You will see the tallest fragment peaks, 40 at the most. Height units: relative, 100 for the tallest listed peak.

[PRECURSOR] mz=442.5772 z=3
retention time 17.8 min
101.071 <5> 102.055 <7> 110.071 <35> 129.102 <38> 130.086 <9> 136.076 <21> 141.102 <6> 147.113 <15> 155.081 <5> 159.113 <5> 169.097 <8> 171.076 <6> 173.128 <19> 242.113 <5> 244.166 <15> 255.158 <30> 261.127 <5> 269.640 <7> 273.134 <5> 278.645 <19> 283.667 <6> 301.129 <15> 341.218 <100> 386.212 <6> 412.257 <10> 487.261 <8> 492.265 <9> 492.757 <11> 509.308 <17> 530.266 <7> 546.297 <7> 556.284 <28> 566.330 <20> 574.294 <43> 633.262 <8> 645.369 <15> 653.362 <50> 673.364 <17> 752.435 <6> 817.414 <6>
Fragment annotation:
- immonium Q, 101.071
- y1-H2O, 129.102
- y1-NH3, 130.086
- int PA-CO, 141.102
- y1, 147.113
- int GP, 155.081
- int PA, 169.097
- int SGP, 242.113
- y2, 244.166
- y5 2+, 255.158
- b5-H2O 2+, 278.645
- y6 2+, 283.667
- y3, 341.218
- b3, 386.212
- y4, 412.257
- b4, 487.261
- y5, 509.308
- a5, 546.297
- b5-H2O, 556.284
- y6, 566.330
- b5, 574.294
- a6, 645.369
- y7, 653.362
- b6, 673.364
- y8, 752.435
- b8, 817.414
Plausible peptides:
  TRQTSVSGPAPPK [secure, 99%]
PTMs: none; Molecular formula: C56H96N18O19; Mass error: -0.1 ppm; Share of listed intensity explained: 76%; Protein: Synapsin-1 (SYN1, P17600); Position in protein: 564-576; Observed mass: 1324.710 Da; Specificity: one end was not made by the enzyme

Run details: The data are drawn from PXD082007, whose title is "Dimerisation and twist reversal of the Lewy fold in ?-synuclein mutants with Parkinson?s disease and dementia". Material from Homo sapiens was analysed. Sample conditions: material: brain; extract: sarkosyl-insoluble fraction; method: label-free LC-MS/MS, Q Exactive Plus. The protease used was trypsin. The data were collected using HCD fragmentation.